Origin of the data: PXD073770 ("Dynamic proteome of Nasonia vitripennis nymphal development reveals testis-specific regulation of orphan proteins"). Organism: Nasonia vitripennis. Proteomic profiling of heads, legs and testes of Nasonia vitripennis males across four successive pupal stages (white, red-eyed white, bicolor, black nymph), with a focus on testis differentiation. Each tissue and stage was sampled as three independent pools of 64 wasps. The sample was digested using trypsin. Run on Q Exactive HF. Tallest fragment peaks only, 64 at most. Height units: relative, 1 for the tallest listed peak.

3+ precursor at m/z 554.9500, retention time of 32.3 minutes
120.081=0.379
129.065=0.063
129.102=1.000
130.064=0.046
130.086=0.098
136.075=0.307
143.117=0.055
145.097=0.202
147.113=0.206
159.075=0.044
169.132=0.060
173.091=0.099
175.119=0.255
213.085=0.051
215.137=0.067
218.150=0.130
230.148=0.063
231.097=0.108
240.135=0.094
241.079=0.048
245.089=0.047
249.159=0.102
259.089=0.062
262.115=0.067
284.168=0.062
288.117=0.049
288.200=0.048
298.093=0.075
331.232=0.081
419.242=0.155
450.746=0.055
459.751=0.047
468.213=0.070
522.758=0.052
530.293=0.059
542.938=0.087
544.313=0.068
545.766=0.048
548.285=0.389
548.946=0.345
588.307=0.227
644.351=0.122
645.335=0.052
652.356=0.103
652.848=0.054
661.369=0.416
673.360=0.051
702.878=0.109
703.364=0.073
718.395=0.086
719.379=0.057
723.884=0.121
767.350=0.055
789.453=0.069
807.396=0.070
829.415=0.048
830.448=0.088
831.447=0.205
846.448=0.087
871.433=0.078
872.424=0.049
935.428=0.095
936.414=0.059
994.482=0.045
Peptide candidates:
* EETKGAEEKLEMIR: secure
Intensity explained: 30%; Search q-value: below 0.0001; Protein match: 14-3-3 protein epsilon (100114066, A0A7M7H8P9); Taxon: Nasonia vitripennis; Order taken from the database: G5-K9
Assignments: y1+ = 175.119; y2+ = 288.200; y3+ = 419.242; y4+ = 548.285; y5+ = 661.369; y10++ = 588.307; y11++ = 652.356; y12++ = 702.878; b2+ = 259.089; y7-H2O++ = 450.746; b2-H2O+ = 241.079; a2+ = 231.097; prec-H2O+++ = 548.946